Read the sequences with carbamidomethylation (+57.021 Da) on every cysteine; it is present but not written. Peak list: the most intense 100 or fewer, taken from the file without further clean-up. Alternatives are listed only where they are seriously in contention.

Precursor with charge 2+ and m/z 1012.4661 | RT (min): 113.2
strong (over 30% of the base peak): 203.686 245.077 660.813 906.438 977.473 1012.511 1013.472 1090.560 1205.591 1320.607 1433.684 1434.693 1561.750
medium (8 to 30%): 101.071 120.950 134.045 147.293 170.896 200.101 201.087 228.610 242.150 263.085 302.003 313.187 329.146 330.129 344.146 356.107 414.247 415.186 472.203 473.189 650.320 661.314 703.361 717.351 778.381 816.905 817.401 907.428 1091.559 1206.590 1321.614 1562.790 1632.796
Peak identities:
m/z 134.045: y1 +D
m/z 263.085: y2 +E
m/z 313.187: b3 +ALQ
m/z 650.320: b6 +EAH
m/z 778.381: b7 +Q
m/z 906.438: b8 +Q
m/z 977.473: b9 +A
m/z 1090.560: b10 +L
m/z 1205.591: b11 +D
m/z 1320.607: b12 +D
m/z 660.813: b12 2+
m/z 1433.684: b13 +L
m/z 717.351: b13 2+
m/z 1561.750: b14 +Q
m/z 1632.796: b15 +A
m/z 816.905: b15 2+
m/z 245.077: y2-H2O
m/z 200.101: int QA
m/z 201.087: int EA
m/z 242.150: int LQ
m/z 329.146: int QEA
m/z 330.129: int AEE
m/z 344.146: int LDD
m/z 472.203: int DDLQ
m/z 101.071: Imm-Q
m/z 661.314: b12 2+ M+1
m/z 817.401: b15 2+ M+1
m/z 1091.559: b10 M+1
m/z 1206.590: b11 M+1
m/z 1321.614: b12 M+1
m/z 1434.693: b13 M+1
Interpretation: ALQEAHQQALDDLQAEED
Probability correct: 0.99
Error: +2.3 ppm | Backbone bonds with an ion: 13 of 17 | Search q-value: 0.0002 | Cleavage: one end was not made by the enzyme | Stretches of unproven order: A1-Q3, E4-H6

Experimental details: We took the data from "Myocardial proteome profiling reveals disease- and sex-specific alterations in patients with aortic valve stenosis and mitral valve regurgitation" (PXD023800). This sample is of Homo sapiens origin. Recorded for this sample: run type: pooled QC; method: Q Exactive HF-X, label-free data-dependent acquisition, unfractionated. Protein digestion was performed with trypsin. These are HCD spectra.